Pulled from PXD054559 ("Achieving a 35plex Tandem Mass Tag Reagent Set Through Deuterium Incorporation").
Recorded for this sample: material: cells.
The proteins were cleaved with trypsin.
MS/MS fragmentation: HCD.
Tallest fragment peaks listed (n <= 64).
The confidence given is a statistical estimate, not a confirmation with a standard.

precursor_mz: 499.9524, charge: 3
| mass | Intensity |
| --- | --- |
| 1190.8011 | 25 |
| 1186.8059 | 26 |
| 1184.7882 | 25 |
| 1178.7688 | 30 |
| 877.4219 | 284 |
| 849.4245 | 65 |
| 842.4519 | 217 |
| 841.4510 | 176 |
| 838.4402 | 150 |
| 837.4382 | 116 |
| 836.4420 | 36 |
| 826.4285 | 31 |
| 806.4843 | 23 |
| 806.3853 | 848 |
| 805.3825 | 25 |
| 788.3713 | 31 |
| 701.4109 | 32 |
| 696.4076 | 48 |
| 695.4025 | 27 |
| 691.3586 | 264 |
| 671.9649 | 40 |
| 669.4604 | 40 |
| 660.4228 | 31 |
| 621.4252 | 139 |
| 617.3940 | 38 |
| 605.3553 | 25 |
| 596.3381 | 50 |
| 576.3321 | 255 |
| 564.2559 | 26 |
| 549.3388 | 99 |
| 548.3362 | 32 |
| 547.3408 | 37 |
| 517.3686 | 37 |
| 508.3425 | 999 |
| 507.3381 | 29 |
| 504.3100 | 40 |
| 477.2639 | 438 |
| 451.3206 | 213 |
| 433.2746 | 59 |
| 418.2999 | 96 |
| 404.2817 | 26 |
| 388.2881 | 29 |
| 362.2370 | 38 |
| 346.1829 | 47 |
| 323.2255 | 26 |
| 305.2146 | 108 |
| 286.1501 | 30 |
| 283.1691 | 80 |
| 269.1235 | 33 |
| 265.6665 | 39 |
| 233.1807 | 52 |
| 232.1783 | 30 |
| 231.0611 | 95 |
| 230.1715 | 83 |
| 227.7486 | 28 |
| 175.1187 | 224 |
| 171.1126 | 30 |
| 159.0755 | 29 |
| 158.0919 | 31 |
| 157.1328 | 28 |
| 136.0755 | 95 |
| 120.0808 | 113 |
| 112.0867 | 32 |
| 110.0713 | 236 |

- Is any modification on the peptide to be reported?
  Yes. Present: a TMTpro tag on the N-terminus and a TMTpro tag on K9.

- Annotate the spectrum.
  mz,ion
451.3206,y1 +K(tmtpro)
508.3425,y2 +G
621.4252,y3 +L
362.2370,b1 +(tmtpro)-G
477.2639,b2 +D
576.3321,b3 +V
691.3586,b4 +D
806.3853,b5 +D
877.4219,b6 +A
788.3713,b5-H2O
548.3362,a3
849.4245,a6
171.1126,int. LG
231.0611,int. DD
305.2146,intact tag

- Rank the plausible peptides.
  (tmtpro)-GDVDDALGK(tmtpro) [0.99]

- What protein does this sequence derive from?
  ER degradation-enhancing alpha-mannosidase-like protein 3 (EDEM3, Q9BZQ6), residues 94 to 102.

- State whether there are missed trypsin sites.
  Count: 0.

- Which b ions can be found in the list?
  b1, b2, b3, b4, b5 and b6.

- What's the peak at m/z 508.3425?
  Peak m/z 508.3425 -> y2: the last 2 residues (GK), charge 1+.